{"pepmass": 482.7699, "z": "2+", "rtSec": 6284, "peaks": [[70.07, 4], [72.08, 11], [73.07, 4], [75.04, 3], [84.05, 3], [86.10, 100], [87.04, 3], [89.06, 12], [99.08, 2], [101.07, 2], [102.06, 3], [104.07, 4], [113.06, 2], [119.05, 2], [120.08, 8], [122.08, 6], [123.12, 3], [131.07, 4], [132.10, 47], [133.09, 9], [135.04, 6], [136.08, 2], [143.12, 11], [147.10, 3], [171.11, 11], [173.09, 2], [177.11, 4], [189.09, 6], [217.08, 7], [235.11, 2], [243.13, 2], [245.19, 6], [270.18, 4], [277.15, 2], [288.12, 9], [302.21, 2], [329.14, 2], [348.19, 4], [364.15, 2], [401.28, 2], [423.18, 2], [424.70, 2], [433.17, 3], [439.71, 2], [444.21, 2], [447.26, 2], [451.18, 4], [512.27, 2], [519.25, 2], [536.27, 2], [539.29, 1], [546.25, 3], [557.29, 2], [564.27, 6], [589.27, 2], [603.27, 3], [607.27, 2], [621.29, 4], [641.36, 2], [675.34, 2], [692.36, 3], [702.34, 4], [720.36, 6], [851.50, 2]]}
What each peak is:
| m/z | ion |
|---|---|
| 72.08 | imm(V) |
| 84.05 | imm(E-H2O) |
| 86.10 | imm(L/I) |
| 102.06 | imm(E) |
| 132.10 | y1 |
| 136.08 | imm(Y) |
| 143.12 | internal GL-CO |
| 171.11 | internal GL |
| 189.09 | a2 |
| 217.08 | b2 |
| 235.11 | internal AY |
| 245.19 | y2 |
| 270.18 | internal LVG |
| 277.15 | internal YL |
| 288.12 | b3 |
| 302.21 | y3 |
| 348.19 | internal AYL |
| 364.15 | internal EAY |
| 401.28 | y4 |
| 423.18 | a4 |
| 433.17 | b4-H2O |
| 451.18 | b4 |
| 536.27 | a5 |
| 546.25 | b5-H2O |
| 564.27 | b5 |
| 692.36 | a7 |
| 702.34 | b7-H2O |
| 720.36 | b7 |
Sequence: SEAYLVGLL 0.70; TEGYIGVLI 0.25
Different peptides fit this precursor.
Measured neutral mass: 963.525 Da

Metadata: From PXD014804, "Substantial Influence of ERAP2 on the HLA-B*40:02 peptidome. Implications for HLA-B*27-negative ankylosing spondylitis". Derived from Homo sapiens. HLA class I peptides immunopurified from 1x10^9 cells with W6/32 antibody, eluted with 1% TFA, 5 kDa filtered; Reprosil C18-Aqua capillary column, 180 min 7-40% acetonitrile gradient, Q Exactive Plus data-dependent MS/MS. The peptides were measured without protease digestion. Fragmentation method: HCD.